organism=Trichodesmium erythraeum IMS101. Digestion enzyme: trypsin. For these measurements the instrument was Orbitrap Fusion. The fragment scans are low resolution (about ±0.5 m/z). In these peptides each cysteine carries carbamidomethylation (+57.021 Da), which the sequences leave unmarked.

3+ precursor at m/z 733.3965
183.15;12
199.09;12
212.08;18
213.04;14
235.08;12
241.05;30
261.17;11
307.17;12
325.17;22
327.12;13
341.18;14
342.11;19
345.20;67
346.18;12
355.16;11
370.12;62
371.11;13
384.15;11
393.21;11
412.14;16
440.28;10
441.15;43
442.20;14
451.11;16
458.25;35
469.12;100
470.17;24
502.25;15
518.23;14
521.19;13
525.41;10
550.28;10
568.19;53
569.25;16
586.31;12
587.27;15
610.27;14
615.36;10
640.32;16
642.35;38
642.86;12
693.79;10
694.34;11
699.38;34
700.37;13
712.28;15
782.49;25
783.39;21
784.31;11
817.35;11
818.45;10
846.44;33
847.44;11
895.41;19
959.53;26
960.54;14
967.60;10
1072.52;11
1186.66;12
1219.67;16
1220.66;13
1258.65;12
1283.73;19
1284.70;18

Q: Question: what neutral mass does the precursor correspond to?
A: In daltons, 2197.168, from (m/z − 1.00728) × 3.

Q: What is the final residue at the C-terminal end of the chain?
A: Lysine (K).

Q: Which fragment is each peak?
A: b(4) 469.12, y(3) 345.20, b(3) 370.12, b(5) 568.19, a(4) or y(4)-NH3 441.15, y(11)++ 642.35, y(4) 458.25, y(6) 699.38, y(7) 846.44, b(2) 241.05, y(8) 959.53, b(4) isotope 470.17, y(11) 1283.73, a(3) 342.11, y(11) isotope 1284.70, b(4)-H2O 451.11, y(8) isotope 960.54, b(3) isotope 371.11, y(6) isotope 700.37, y(10) 1186.66, y(5) 586.31, y(7) isotope 847.44, y(9) 1072.52, y(4)-H2O 440.28, b(5)-H2O 550.28

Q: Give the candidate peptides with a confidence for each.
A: (-17.03)-QEEVVLFSPNLLM(+15.99)LQLPTK, very strong

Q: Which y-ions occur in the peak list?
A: y3, y4, y5, y6, y7, y8, y9, y10 and y11.

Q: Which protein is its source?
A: Uncharacterized protein (Tery_3548, Q10YP0), residues 124 to 142.

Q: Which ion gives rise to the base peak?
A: m/z 469.12 is b(4): the first 4 residues (QEEV), charge 1+.

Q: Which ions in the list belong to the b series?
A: b2, b3, b4 and b5.